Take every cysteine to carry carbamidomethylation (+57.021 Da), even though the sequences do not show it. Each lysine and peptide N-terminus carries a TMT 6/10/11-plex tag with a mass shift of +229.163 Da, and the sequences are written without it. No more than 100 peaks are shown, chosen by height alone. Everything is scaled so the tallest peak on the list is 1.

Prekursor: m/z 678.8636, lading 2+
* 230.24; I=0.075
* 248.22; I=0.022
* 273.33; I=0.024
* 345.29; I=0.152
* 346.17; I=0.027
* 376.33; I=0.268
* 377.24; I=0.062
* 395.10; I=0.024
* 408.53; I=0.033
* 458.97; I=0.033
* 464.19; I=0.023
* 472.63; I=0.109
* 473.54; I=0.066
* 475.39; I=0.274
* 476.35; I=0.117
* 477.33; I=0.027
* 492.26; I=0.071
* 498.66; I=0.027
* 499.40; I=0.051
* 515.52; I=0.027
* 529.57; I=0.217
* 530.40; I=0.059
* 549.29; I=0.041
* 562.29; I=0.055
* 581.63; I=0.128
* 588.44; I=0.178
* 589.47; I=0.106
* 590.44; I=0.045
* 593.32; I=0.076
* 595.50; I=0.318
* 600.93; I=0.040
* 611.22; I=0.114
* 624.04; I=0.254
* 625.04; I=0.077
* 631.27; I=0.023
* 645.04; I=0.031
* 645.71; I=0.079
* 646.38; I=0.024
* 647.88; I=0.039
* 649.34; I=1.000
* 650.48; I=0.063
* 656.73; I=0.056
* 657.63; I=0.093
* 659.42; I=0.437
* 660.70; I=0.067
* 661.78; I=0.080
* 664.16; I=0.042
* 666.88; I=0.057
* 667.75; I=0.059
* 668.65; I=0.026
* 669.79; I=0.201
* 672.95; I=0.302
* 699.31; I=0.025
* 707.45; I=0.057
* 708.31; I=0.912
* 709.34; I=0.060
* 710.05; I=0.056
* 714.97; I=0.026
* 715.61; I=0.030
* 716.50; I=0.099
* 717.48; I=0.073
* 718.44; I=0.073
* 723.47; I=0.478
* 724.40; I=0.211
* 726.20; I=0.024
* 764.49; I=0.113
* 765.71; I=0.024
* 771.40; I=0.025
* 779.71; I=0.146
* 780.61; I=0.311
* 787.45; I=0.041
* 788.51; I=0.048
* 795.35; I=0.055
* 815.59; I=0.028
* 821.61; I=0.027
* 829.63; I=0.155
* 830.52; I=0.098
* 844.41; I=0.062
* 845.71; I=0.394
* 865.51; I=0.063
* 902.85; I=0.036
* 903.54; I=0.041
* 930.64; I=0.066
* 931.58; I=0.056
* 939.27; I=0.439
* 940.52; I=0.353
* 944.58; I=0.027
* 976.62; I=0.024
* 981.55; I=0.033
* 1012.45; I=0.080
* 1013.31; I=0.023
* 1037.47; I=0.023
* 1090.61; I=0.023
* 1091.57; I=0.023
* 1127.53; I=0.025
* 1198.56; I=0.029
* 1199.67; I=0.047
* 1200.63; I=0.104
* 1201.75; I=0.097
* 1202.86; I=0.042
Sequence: DFTN(deam)SWK
Conf.: very high, 99%
Alternative assignments: n/a
PTMs: deamidation on N4 | Intensity explained: 28% | Bonds covered: 6 of 6 | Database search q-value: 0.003 | From protein: Alpha-actinin A (PAPYR_10900, A0ABQ8U4V7) | Protein's organism: Paratrimastix pyriformis | Measured neutral mass: 1355.713 Da | Order not shown by the fragments: none
Annotated peaks: 345.29 (b1) | 376.33 (y1) | 377.24 (y1 13C) | 492.26 (b2) | 593.32 (b3) | 649.34 (y3) | 650.48 (y3 13C) | 669.79 (prec-H2O²⁺) | 708.31 (b4) | 709.34 (b4 13C) | 764.49 (y4) | 795.35 (b5) | 865.51 (y5) | 981.55 (b6)

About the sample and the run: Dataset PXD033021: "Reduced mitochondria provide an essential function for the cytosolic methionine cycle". The sample was sourced from Paratrimastix pyriformis. Experimental condition: material: cells; tmt channels: differential centrifugation subcellular fractions (LOPIT). The peptides result from digestion with trypsin. Run on Orbitrap Fusion, fragmented with CID. Low-resolution MS/MS; allow 0.5 m/z on fragment masses.